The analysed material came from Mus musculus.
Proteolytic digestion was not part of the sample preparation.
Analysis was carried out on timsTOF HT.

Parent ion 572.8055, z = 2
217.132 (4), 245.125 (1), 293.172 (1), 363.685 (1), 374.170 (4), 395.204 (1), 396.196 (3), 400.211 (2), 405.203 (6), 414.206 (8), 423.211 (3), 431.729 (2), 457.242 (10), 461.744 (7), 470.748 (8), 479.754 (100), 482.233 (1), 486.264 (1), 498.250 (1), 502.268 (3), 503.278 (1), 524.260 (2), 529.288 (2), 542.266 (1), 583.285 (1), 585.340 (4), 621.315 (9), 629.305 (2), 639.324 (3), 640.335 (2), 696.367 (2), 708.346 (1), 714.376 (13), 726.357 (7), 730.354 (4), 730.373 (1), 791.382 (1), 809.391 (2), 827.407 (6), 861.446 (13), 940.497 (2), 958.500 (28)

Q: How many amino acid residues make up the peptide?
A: 10 amino acid residues.

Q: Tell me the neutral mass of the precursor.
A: (m/z − 1.00728) × 2 = 1143.596 Da.

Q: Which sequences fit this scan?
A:
1) SVPFEKHSTL (secure, 99%)

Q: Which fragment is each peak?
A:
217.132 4 unassigned
245.125 1 unassigned
293.172 1 y5^2
363.685 1 unassigned
374.170 4 int. PFE
395.204 1 int. EKH
396.196 3 unassigned
400.211 2 unassigned
405.203 6 unassigned
414.206 8 unassigned
423.211 3 unassigned
431.729 2 unassigned
457.242 10 y4
461.744 7 unassigned
470.748 8 y8-H2O^2
479.754 100 y8^2
482.233 1 int. EKHS
486.264 1 unassigned
498.250 1 b9-H2O^2
502.268 3 int. PFEK
503.278 1 unassigned
524.260 2 unassigned
529.288 2 y9^2
542.266 1 b5-H2O
583.285 1 unassigned
585.340 4 y5
621.315 9 unassigned
629.305 2 unassigned
639.324 3 int. PFEKH
640.335 2 unassigned
696.367 2 y6-H2O
708.346 1 unassigned
714.376 13 y6
726.357 7 int. PFEKHS
730.354 4 unassigned
730.373 1 unassigned
791.382 1 unassigned
809.391 2 unassigned
827.407 6 unassigned
861.446 13 y7
940.497 2 y8-H2O
958.500 28 y8